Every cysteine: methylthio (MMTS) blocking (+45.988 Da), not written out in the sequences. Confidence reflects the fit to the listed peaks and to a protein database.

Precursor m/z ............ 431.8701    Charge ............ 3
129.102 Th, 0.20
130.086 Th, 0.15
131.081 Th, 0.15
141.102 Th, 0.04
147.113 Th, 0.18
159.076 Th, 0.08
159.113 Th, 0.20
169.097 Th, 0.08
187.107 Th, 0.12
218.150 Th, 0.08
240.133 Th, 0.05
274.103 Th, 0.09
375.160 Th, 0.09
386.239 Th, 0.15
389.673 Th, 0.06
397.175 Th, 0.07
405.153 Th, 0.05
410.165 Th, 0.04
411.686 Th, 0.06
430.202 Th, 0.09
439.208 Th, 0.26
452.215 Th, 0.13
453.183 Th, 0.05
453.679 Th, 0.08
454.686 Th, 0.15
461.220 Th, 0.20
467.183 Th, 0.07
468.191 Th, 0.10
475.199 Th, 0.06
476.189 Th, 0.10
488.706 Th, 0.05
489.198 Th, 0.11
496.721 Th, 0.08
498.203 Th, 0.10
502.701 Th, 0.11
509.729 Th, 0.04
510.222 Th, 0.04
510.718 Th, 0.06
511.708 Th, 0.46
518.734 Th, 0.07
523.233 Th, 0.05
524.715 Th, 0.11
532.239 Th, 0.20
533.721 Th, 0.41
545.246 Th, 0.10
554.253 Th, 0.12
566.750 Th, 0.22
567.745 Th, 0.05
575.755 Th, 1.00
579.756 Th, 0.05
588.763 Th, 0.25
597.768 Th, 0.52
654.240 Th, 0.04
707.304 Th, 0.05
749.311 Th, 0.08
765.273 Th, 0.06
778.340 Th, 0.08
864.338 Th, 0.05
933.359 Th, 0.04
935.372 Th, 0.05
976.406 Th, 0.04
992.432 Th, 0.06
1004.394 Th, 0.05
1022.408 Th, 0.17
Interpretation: VSADVATPEPAAK plus a calcium ion in place of two protons (+37.947 Da), site not determined - fairly confident
Assignments:
147.113	y1+
218.150	y2+
386.239	y4+
411.686	y8++
461.220	y9++
518.734	y10++
554.253	y11++
597.768	y12++
187.107	b2+
129.102	y1-H2O+
130.086	y1-NH3+
452.215	y9-H2O++
509.729	y10-H2O++
510.222	y10-NH3++
545.246	y11-H2O++
588.763	y12-H2O++
169.097	b2-H2O+
240.133	b3-H2O+
159.113	a2+
274.103	int(SAD)

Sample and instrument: Source organism: Marchantia polymorpha. Proteolysis was carried out with trypsin. The peptide ions were fragmented by HCD; the mass spectrometer was Orbitrap Exploris 480.